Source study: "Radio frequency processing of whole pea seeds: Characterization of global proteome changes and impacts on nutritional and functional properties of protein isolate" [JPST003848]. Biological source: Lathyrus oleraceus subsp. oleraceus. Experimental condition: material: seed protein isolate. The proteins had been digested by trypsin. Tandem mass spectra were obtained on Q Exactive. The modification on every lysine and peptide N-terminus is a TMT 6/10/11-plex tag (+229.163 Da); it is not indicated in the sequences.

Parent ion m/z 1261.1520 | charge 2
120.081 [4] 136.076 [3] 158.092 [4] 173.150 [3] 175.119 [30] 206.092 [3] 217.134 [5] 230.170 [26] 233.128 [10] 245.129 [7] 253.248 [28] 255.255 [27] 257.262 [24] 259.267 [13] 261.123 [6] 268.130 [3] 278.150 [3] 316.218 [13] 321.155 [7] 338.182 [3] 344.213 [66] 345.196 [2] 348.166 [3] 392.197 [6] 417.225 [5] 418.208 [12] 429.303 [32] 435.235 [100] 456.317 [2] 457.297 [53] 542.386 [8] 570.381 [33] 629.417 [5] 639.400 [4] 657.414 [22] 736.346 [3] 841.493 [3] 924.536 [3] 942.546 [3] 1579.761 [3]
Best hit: NLLSPSTPFFFNTLYDPYR
Match confidence: near certain, 99%
Runners-up: none in contention
PTMs: only the fixed ones
Elemental formula: C118[13C]4H174N25[15N]O32
Explained intensity: 80%
Cleavages seen: 9 of 18
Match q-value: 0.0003
What each peak is:
- immonium F, 120.081
- immonium Y, 136.076
- y(1)-NH3, 158.092
- y(1), 175.119
- int(PF-CO), 217.134
- cleaved tag, 230.170
- int(PY-CO), 233.128
- int(PF), 245.129
- int(PY), 261.123
- a(1), 316.218
- y(2)-NH3, 321.155
- y(2), 338.182
- b(1), 344.213
- int(PFF), 392.197
- y(3)-H2O, 417.225
- y(3)-NH3, 418.208
- a(2), 429.303
- y(3), 435.235
- b(2), 457.297
- a(3), 542.386
- b(3), 570.381
- a(4), 629.417
- b(4)-H2O, 639.400
- b(4), 657.414
- b(6), 841.493
- b(7)-H2O, 924.536
- b(7), 942.546
- y(12), 1579.761